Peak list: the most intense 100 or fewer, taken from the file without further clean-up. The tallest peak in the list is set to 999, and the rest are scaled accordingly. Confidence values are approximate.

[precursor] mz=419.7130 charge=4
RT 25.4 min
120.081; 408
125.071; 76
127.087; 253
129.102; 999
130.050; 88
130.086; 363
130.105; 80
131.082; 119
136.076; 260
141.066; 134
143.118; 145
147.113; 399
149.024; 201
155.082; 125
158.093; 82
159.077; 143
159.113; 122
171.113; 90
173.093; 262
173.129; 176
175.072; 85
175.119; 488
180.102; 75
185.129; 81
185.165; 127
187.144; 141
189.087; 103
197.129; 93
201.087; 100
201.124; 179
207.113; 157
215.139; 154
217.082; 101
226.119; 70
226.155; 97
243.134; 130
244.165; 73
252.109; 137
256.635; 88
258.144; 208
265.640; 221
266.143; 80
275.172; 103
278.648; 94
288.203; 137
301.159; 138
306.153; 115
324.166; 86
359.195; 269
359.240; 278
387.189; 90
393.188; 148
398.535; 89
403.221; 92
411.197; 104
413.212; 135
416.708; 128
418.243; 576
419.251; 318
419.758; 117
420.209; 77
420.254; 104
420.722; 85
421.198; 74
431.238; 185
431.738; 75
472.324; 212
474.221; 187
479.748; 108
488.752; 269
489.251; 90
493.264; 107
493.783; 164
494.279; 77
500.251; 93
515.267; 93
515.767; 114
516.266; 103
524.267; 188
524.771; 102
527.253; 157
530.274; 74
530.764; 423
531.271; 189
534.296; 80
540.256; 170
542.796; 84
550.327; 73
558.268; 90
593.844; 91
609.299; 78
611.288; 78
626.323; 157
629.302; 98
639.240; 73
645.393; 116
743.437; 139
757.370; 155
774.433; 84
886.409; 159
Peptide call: SVHSFAADSEELKQK - very high, 99%
Elemental formula: C72H114N20O26
Calculated mass: 1674.8213 Da
Precursor mass error: +0.9 ppm
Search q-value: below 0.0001
Protein match: FYVE, RhoGEF and PH domain-containing protein 4 (FGD4, Q96M96)
Position in protein: 716-730
Protein's organism: Homo sapiens
Precursor neutral mass: 1674.823 Da
Stretches of unproven order: V2-H3, E11-K13
Assignments: y1 147.113 | y2 275.172 | y5 645.393 | y6 774.433 | y7++ 431.238 | y8++ 488.752 | y9++ 524.267 | y14+++ 530.274 | b3 324.166 | b4 411.197 | b5 558.268 | b6 629.302 | y1-H2O 129.102 | y1-NH3 130.086 | y2-NH3 258.144 | y8-H2O++ 479.748 | y9-H2O++ 515.267 | b3-H2O 306.153 | b4-H2O 393.188 | b5-H2O 540.256 | b6-H2O 611.288 | a2 159.113 | Imm-F 120.081 | y1-H2O isotope 130.105 | y7++ isotope 431.738 | y8++ isotope 489.251 | y9-H2O++ isotope 515.767 | y9-H2O++ 2nd isotope 516.266 | y9++ isotope 524.771

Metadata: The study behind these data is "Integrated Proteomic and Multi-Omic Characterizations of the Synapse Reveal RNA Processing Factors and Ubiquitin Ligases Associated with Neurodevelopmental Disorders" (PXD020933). Organisms in this study: Homo sapiens and Mus musculus. Conditions of this sample: strain: hiPSC-derived induced neurons; material: induced neurons; time: 3 weeks; extract: postsynaptic density fraction. Enzymatic digestion was performed using trypsin. The instrument in this experiment was Q Exactive; ions were fragmented by HCD.